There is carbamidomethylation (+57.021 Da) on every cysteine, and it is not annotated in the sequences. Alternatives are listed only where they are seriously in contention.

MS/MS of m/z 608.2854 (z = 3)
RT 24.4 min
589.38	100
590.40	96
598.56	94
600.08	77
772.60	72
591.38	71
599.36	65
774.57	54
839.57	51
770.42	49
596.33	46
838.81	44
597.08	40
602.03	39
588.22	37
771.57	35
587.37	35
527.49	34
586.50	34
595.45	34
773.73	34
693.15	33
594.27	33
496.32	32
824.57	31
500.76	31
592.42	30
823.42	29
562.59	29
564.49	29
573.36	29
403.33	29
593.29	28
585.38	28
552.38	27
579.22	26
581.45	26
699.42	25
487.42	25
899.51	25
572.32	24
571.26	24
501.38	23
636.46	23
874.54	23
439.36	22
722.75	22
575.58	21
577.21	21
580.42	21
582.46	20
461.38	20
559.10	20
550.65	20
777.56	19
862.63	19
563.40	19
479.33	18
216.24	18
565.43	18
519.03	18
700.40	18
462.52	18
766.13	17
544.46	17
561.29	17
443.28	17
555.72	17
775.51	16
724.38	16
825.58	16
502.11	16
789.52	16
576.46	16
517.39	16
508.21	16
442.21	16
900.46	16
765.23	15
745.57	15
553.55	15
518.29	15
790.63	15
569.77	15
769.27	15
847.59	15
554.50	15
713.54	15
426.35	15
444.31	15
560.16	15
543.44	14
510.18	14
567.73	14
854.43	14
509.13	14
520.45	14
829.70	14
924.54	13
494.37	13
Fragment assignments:
b14^2+ 774.57
y6 770.42
b15^2+ 838.81
b10^2+ 527.49
b13^2+ 693.15
y8^2+ 500.76
b8 823.42
y4 552.38
y5 699.42
y7 899.51
b12^2+ 636.46
y3 439.36
y15^2+ 862.63
b7 724.38
y7 isotope 900.46
b9 924.54
Suggested sequence: VGDLHSDVTEAM[+15.9949]LYEK
Estimated probability: 99%
Other candidates: n/a
Mods: oxidation on M12; Intensity explained: 17%; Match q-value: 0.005; From protein: Polyadenylate-binding protein 4 (PABPC4, Q13310); Organism: Homo sapiens; Peptide ends: one end was not made by the enzyme; Stretches of unproven order: G2-D7

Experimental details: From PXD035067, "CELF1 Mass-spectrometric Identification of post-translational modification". Derived from Homo sapiens. Recorded for this sample: strain: MCF-10A; material: cells, GFP-CELF1 immunoprecipitate gel band; genotype: overexpression of GFP-tagged wild-type CELF1; extract: trypsin digest. enzyme=trypsin. The instrument was Orbitrap Fusion Lumos, and the fragmentation method was CID. Fragment masses are of low resolution, good to about 0.5 m/z.